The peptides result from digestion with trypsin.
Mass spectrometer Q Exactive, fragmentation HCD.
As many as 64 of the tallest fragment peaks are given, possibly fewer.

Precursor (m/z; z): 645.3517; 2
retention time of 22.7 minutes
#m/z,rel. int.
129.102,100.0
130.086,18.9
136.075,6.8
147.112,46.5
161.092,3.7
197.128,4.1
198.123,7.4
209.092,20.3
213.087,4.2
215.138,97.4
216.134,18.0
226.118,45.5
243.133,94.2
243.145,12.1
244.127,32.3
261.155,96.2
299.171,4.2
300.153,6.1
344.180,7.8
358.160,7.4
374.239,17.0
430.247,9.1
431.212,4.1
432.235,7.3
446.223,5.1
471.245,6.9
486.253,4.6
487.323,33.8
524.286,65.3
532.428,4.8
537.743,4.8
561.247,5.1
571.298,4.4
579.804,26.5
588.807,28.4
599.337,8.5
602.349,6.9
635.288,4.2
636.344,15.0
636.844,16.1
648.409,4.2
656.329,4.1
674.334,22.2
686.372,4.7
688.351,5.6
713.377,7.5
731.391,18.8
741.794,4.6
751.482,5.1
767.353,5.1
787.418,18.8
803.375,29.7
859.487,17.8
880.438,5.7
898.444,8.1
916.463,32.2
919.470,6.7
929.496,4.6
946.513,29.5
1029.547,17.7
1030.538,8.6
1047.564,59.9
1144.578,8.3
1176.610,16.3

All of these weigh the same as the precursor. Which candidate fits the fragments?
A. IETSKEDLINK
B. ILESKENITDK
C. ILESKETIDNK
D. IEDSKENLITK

It is A, IETSKEDLINK. Ion matches (b and y): 20 for A, 3 for B, 5 for C and 7 for D.

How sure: confident
Peaks accounted for:
| m/z | ion |
|---|---|
| 129.102 | y1-H2O |
| 130.086 | y1-NH3 |
| 147.112 | y1 |
| 198.123 | SK-H2O internal |
| 215.138 | a2 |
| 216.134 | SK internal |
| 243.133 | b2 |
| 243.145 | y2-H2O |
| 244.127 | y2-NH3 |
| 261.155 | y2 |
| 344.180 | b3 |
| 358.160 | EDL internal |
| 374.239 | y3 |
| 430.247 | y7^2+ |
| 431.212 | b4 |
| 446.223 | ETSK internal |
| 471.245 | EDLI internal |
| 486.253 | KEDL internal |
| 487.323 | y4 |
| 524.286 | y9^2+ |
| 579.804 | y10-H2O^2+ |
| 588.807 | y10^2+ |
| 602.349 | y5 |
| 636.344 | precursor-H2O^2+ |
| 636.844 | precursor-H2O^2+ M+1 |
| 688.351 | b6 |
| 713.377 | y6-H2O |
| 731.391 | y6 |
| 803.375 | b7 |
| 859.487 | y7 |
| 898.444 | b8-H2O |
| 916.463 | b8 |
| 929.496 | y8-NH3 |
| 946.513 | y8 |
| 1029.547 | b9 |
| 1030.538 | y9-NH3 |
| 1047.564 | y9 |
| 1176.610 | y10 |